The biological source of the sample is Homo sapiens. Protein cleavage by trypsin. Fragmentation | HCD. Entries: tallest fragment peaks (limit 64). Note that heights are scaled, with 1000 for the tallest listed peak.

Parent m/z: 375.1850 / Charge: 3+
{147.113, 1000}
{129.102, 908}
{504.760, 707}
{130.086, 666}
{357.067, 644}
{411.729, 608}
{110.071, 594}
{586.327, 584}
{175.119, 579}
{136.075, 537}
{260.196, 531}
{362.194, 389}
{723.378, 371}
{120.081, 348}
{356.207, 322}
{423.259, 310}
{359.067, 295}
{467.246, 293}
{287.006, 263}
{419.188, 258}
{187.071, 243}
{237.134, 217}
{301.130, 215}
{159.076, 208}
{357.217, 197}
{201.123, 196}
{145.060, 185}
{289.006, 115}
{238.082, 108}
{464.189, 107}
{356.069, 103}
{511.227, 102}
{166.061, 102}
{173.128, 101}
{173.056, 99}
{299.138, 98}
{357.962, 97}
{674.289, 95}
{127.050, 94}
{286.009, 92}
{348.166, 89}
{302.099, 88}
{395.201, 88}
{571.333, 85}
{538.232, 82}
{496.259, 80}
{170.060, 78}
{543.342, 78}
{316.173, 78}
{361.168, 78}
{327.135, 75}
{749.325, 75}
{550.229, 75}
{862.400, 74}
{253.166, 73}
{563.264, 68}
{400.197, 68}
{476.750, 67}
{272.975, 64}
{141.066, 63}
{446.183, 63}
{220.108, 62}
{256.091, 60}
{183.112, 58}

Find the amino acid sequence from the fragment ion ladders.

Given a precursor m/z of 375.1850 and a charge of 3+, the neutral mass equals 1122.533 Da.

With water plus a proton (19.018) as the starting point, the y ladder from the C-terminus reads:
y1 147.113: +128.095 = K
y2 260.196: +113.083 = L/I
y3 423.259: +163.063 = Y
y4 586.327: +163.068 = Y
y5 723.378: +137.051 = H
MH+ - last y ion: 400.16 = an unread stretch

b series, N-terminal end first, starting from the mass of a proton (1.007):
b2 173.056: +172.049 = possibly D + G
b3 302.099: +129.043 = E

Joining the ladders at b 302.099 and y 723.378: 99.07 = V

Partial sequence: [172.049 Da]EVHYYLK. I and L are not distinguished.

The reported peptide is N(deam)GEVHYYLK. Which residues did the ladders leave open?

N(deam)G weighs 172.048, for the gap of 172.049.
Whole peptide: calculated 1122.535 Da, measured 1122.533.

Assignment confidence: very strong
Explained peaks: y1 (147.113); y1-H2O (129.102); y8^2 (504.760); y1-NH3 (130.086); y6^2 (411.729); imm H (110.071); y4 (586.327); imm Y (136.075); y2 (260.196); y5^2 (362.194); y5 (723.378); y3 (423.259); y7-H2O^2 (467.246); internal GE (187.071); internal VH (237.134); internal HY (301.130); internal GE-CO (159.076); a2 (145.060); internal HYY (464.189); b2 (173.056); internal YY-CO (299.138); b3 (302.099); internal YY (327.135); internal VHYY (563.264); internal VHY (400.197)